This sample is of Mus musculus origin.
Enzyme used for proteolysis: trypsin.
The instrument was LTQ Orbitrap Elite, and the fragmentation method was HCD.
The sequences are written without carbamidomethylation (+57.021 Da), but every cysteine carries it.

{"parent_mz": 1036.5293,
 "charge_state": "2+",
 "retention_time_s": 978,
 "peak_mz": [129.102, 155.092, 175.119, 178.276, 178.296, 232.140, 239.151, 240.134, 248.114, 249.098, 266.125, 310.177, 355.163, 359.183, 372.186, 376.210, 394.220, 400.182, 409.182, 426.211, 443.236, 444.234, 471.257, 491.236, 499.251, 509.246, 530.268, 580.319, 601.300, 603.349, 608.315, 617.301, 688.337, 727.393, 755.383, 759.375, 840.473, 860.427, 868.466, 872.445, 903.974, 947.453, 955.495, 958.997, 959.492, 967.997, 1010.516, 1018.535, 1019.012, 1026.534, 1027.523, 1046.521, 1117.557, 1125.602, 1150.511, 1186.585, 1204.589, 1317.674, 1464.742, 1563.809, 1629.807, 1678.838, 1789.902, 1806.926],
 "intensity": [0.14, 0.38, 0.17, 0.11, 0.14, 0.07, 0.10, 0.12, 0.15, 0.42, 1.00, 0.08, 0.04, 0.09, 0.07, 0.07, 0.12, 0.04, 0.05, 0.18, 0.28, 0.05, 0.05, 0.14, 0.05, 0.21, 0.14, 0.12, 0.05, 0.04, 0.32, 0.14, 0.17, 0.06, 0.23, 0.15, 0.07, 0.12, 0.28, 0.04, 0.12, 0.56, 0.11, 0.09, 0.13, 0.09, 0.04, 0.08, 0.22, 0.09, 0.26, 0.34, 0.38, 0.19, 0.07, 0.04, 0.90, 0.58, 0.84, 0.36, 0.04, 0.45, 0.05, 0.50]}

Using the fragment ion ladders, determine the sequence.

The precursor sits at m/z 1036.5293 with charge 2+, so the neutral mass is 2071.044 Da.

y ladder from the C-terminus, baseline water + proton = 19.018:
y1 175.119: +156.101 = R
y 443.236: +268.117 = a gap (could be H + M, in either order)
y 530.268: +87.032 = S
y 617.301: +87.033 = S
y 688.337: +71.036 = A
y 759.375: +71.038 = A
y 860.427: +101.052 = T
y 947.453: +87.026 = S
y 1046.521: +99.068 = V
y 1117.557: +71.036 = A
y 1204.589: +87.032 = S
y 1317.674: +113.085 = L/I
y 1464.742: +147.068 = F
y 1563.809: +99.067 = V
y 1678.838: +115.029 = D
y 1806.926: +128.088 = K
What is left from the last y ion to MH+: 265.13 = a gap (could be H + Q, in either order)

The b ladder begins at 1.007 (a proton) and is read from the N-terminus:
b2 266.125: +265.118 = a gap (could be H + Q, in either order)
b3 394.220: +128.095 = K
b4 509.246: +115.026 = D
b5 608.315: +99.069 = V
b6 755.383: +147.068 = F
b7 868.466: +113.083 = L/I
b8 955.495: +87.029 = S
b9 1026.534: +71.039 = A
b10 1125.602: +99.068 = V
b 1629.807: +504.205 = an open gap

These steps get as far as <265.118>KDVFLSAVSTAASS<268.117>R, leaving the gaps open. L stands for leucine or isoleucine, which have the same mass.

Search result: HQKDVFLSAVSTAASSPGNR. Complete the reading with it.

HQ weighs 265.117, for the gap of 265.118.
PGN weighs 268.117, for the gap of 268.117.
Its calculated mass is 2071.045 Da, and the precursor gives 2071.044.

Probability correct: 99%
Peaks accounted for:
- 175.119: y1 +R
- 443.236: y4 +PGN
- 530.268: y5 +S
- 617.301: y6 +S
- 688.337: y7 +A
- 759.375: y8 +A
- 860.427: y9 +T
- 947.453: y10 +S
- 1046.521: y11 +V
- 1117.557: y12 +A
- 1204.589: y13 +S
- 1317.674: y14 +L
- 1464.742: y15 +F
- 1563.809: y16 +V
- 1678.838: y17 +D
- 1806.926: y18 +K
- 903.974: y18 2+
- 967.997: y19 2+ +Q
- 266.125: b2 +HQ
- 394.220: b3 +K
- 509.246: b4 +D
- 608.315: b5 +V
- 755.383: b6 +F
- 868.466: b7 +L
- 955.495: b8 +S
- 1026.534: b9 +A
- 1125.602: b10 +V
- 1629.807: b16
- 426.211: y4-NH3
- 1186.585: y13-H2O
- 1789.902: y18-NH3
- 958.997: y19-H2O 2+
- 959.492: y19-NH3 2+
- 248.114: b2-H2O
- 249.098: b2-NH3
- 376.210: b3-H2O
- 491.236: b4-H2O
- 580.319: a5
- 727.393: a6
- 840.473: a7
- 1027.523: prec-H2O 2+
- 372.186: QKD internal
- 471.257: QKDV internal